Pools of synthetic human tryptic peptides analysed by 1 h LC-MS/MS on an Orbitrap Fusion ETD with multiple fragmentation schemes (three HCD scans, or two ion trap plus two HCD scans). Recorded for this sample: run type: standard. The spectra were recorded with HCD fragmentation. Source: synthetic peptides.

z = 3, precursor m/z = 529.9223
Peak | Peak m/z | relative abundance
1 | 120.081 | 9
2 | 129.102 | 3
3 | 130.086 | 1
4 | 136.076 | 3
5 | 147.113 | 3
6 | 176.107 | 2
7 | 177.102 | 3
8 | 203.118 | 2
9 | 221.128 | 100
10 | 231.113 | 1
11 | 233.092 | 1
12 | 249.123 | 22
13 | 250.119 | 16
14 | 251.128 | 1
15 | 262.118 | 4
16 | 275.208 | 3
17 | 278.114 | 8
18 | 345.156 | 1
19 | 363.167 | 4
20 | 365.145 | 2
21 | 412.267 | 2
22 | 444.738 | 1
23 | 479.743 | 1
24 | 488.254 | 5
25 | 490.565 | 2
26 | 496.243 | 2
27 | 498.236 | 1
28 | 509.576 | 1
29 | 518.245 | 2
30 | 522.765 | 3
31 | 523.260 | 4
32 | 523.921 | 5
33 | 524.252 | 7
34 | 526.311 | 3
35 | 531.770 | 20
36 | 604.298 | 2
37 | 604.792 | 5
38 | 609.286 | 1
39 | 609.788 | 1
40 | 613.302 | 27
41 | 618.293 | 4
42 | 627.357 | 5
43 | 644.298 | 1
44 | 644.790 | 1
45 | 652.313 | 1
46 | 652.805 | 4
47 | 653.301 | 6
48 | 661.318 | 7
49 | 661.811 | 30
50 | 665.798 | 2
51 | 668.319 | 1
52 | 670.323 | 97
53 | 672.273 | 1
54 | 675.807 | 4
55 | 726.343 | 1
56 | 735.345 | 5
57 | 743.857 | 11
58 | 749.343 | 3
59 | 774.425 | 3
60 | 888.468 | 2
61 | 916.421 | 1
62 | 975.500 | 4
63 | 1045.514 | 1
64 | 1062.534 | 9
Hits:
  TFNYSSNFTNHKK, 99%
Mods: none; Molecular formula: C71H102N20O22; Theoretical neutral mass: 1586.7478 Da; Precursor mass error: -1.7 ppm; Intensity explained: 90%; Cleavages seen: 12 of 12
Annotated peaks:
ion	m/z
y1	147.113
y2	275.208
y3	412.267
y4	526.311
y5	627.357
y6	774.425
y7	888.468
y7(2+)	444.738
y8	975.500
y8(2+)	488.254
y9	1062.534
y9(2+)	531.770
y10(2+)	613.302
y11(2+)	670.323
y12(2+)	743.857
y12(3+)	496.243
b2	249.123
b3	363.167
y1-18	129.102
y1-17	130.086
y8-17(2+)	479.743
y9-17	1045.514
y9-18(2+)	522.765
y9-17(2+)	523.260
y10-18(2+)	604.298
y10-17(2+)	604.792
y11-18(2+)	661.318
y11-17(2+)	661.811
y12-17(2+)	735.345
b2-18	231.113
b3-18	345.156
a2	221.128
prec-18(3+)	523.921
prec-17(3+)	524.252
NY-28 internal	250.119
FN internal	262.118
NY internal	278.114
NYS internal	365.145
immonium F	120.081
immonium Y	136.076